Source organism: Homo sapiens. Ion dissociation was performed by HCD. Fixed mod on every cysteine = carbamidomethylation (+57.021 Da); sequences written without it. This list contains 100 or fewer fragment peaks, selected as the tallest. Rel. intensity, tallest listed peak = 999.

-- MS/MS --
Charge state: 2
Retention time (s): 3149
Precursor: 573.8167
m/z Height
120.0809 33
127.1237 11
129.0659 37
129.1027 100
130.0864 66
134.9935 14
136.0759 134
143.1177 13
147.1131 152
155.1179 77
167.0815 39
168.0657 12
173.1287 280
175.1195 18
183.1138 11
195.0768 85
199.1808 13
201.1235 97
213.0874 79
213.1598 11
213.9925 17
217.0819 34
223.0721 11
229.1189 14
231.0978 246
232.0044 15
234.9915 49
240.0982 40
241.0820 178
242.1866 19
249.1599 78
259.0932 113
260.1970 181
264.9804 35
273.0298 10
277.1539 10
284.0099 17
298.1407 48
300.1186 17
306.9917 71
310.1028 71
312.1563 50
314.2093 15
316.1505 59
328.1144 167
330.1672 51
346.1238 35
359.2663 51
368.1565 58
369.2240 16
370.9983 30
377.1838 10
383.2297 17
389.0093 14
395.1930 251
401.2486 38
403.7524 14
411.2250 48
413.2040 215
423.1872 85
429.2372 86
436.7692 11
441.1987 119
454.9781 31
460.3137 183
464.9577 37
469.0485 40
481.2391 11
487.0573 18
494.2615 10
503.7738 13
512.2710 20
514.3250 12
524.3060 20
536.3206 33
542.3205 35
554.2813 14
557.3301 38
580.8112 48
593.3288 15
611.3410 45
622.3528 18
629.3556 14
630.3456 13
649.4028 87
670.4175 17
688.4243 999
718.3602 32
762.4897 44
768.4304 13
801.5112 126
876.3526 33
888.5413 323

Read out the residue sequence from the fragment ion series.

Since the precursor at m/z 573.8167 has charge 2+, its neutral mass is 1145.619 Da.

y ions in order from the C-terminus, measured from water plus a proton (19.018):
y1 147.1131: +128.0953 = K
y2 260.1970: +113.0839 = L/I
y3 359.2663: +99.0693 = V
y4 460.3137: +101.0474 = T
y6 688.4243: +228.1106 = a gap that may be D + L/I, or E + V, or M + P (this step gives no order)
y7 801.5112: +113.0869 = L/I
y8 888.5413: +87.0301 = S
End of the y ladder to MH+: 258.08 = maybe E + E

From the N-terminus, the b series, with one proton (1.007) as its origin:
b2 259.0932: +258.0859 = maybe E + E
b3 346.1238: +87.0306 = S

That gives {258.0859}SL{228.1106}TVLK; these steps do not settle the rest. L stands for leucine or isoleucine, which have the same mass.

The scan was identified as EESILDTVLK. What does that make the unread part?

- EE: calculated 258.085, observed 258.0859
- LD: calculated 228.111, observed 228.1106
Whole peptide: calculated 1145.618 Da, measured 1145.619.

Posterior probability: 0.99
Assigned peaks:
mz,ion
129.10,y(1)-H2O
130.09,y(1)-NH3
147.11,y(1)
173.13,SI-CO internal
183.11,SI-H2O internal
201.12,SI internal
213.16,VL internal
217.08,ES internal
229.12,LD internal
231.10,a(2)
241.08,b(2)-H2O
242.19,y(2)-H2O
259.09,b(2)
260.20,y(2)
298.14,DTV-H2O internal
312.16,ESI-H2O internal
314.21,SIL internal
316.15,DTV internal
328.11,b(3)-H2O
330.17,ESI internal
346.12,b(3)
359.27,y(3)
429.24,SILD internal
441.20,b(4)-H2O
460.31,y(4)
554.28,b(5)-H2O
557.33,y(5)-H2O
670.42,y(6)-H2O
688.42,y(6)
801.51,y(7)
888.54,y(8)